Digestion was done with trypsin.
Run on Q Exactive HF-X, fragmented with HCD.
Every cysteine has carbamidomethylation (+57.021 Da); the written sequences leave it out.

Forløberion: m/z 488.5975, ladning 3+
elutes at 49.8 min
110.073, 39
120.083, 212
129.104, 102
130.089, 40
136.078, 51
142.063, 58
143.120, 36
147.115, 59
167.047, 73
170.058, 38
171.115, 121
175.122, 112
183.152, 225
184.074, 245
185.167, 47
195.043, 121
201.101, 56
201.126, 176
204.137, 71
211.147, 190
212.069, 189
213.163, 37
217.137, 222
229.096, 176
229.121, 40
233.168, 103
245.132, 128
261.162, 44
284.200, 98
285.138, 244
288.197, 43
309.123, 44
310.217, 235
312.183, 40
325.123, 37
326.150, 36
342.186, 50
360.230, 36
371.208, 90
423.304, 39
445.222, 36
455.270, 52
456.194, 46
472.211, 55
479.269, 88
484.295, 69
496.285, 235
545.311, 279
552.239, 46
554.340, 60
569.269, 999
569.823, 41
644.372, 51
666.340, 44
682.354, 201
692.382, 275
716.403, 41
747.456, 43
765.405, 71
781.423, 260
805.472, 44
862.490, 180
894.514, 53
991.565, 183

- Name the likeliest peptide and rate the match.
  NNPFPIVIPCHR
Estimated probability: 99%
Alternative assignments: nothing close

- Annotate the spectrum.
  569.269 -> y(4), 781.423 -> y(6), 285.138 -> y(4)++, 310.217 -> internal PIV, 496.285 -> y(8)++, 183.152 -> internal PI-CO, 217.137 -> internal PF-CO, 120.083 -> immonium F, 682.354 -> y(5), 211.147 -> internal PI, 212.069 -> b(2)-NH3, 991.565 -> y(8), 229.096 -> b(2), 245.132 -> internal PF, 175.122 -> y(1), 765.405 -> b(7)-NH3, 554.340 -> internal PFPIV, 201.101 -> a(2), 472.211 -> y(3), 894.514 -> y(7), 455.270 -> internal PFPI, 342.186 -> internal PFP, 185.167 -> internal IV-CO, 456.194 -> b(4)-NH3, 552.239 -> y(4)-NH3, 309.123 -> b(3)-NH3, 666.340 -> b(6)-NH3, 569.823 -> y(9)++, 312.183 -> y(2), 423.304 -> internal PIVI, 110.073 -> immonium H, 213.163 -> internal IV, 326.150 -> b(3)

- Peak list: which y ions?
  y1, y2, y3, y4, y5, y6, y7, y8 and y9.

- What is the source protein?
  Methylated-DNA--protein-cysteine methyltransferase (MX635_10355, A0AAW8RAK1, Carnobacterium divergens), residues 113 to 124; number of other genes with the same peptide: 1.

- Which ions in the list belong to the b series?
  b2 and b3.